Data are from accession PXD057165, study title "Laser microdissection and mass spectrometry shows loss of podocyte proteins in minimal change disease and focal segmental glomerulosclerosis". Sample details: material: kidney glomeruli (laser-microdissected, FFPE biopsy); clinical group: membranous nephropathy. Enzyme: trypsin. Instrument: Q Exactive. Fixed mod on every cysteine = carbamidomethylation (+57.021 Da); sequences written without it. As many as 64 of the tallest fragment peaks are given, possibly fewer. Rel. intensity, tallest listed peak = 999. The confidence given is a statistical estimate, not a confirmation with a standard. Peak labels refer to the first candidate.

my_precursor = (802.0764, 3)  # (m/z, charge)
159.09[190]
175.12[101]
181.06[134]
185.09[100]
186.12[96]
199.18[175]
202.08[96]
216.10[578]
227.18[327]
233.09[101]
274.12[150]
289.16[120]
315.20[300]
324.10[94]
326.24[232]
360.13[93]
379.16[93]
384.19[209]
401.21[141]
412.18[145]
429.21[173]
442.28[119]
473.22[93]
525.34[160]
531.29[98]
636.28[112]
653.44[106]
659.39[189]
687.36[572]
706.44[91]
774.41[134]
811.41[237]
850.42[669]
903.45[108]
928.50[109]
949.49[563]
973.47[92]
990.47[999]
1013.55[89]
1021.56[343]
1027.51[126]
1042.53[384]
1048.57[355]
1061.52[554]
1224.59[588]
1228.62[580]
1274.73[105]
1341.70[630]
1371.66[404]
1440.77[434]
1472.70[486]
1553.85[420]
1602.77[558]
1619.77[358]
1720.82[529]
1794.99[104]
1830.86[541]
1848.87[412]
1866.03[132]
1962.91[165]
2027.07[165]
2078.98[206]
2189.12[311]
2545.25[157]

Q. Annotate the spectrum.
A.
- y3 +PAK, 315.20
- y5 +PL, 525.34
- y6 +K, 653.44
- y8 +CD, 928.50
- y9 +N, 1042.53
- y10 +W, 1228.62
- y11 +L, 1341.70
- y12 +V, 1440.77
- y13 +I, 1553.85
- y15 +QI, 1794.99
- y16 +A, 1866.03
- y18 +YC, 2189.12
- b2 +SQ, 216.10
- b3 +Y, 379.16
- internal IIV, 326.24
- internal CAQ, 360.13
- internal CAQI, 473.22
- immonium W, 159.09

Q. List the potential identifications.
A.
1. SQYCAQIIVLWNCDKPLPAK, confident, 99%

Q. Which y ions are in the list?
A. y3, y5, y6, y8, y9, y10, y11, y12, y13, y15, y16 and y18.